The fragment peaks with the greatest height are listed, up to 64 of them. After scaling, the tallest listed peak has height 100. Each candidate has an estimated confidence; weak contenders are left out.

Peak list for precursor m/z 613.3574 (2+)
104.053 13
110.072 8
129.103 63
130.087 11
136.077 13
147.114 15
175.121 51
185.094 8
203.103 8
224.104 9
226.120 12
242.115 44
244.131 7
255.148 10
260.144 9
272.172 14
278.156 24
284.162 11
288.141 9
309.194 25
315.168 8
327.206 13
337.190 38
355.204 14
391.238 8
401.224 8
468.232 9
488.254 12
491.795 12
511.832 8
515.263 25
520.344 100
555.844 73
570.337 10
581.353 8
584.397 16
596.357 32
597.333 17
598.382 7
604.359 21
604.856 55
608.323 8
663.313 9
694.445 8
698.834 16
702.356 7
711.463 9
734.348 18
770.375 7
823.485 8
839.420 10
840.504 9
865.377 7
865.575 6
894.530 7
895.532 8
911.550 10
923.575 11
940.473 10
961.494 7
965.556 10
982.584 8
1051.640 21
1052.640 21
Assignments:
175.121: y1
272.172: y2
598.382: y5
711.463: y6
840.504: y7
911.550: y8
982.584: y9
491.795: y9++
555.844: y10++
244.131: b2
315.168: b3
255.148: y2-NH3
581.353: y5-NH3
694.445: y6-NH3
823.485: y7-NH3
894.530: y8-NH3
965.556: y9-NH3
226.120: b2-H2O
604.359: precursor-H2O++
Putative peptide: DKAAELGLRPR (firm, 99%)
Formula: C52H92N18O16
Theoretical neutral mass: 1224.6939 Da
Intensity explained: 26%
Cleavages seen: 8 of 10
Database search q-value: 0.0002
Species: Acididesulfobacillus acetoxydans

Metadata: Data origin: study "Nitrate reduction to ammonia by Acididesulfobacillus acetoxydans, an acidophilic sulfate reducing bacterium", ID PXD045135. Species of origin: Acididesulfobacillus acetoxydans. Experimental condition: strain: DSM 29876; material: cells; medium: anoxic basal medium with glycerol and yeast extract; time: mid-exponential phase; treatment: nitrate as electron acceptor (20 mM nitrate). The peptides result from digestion with trypsin. Fragment spectra were generated by HCD and measured on Orbitrap Exploris 480.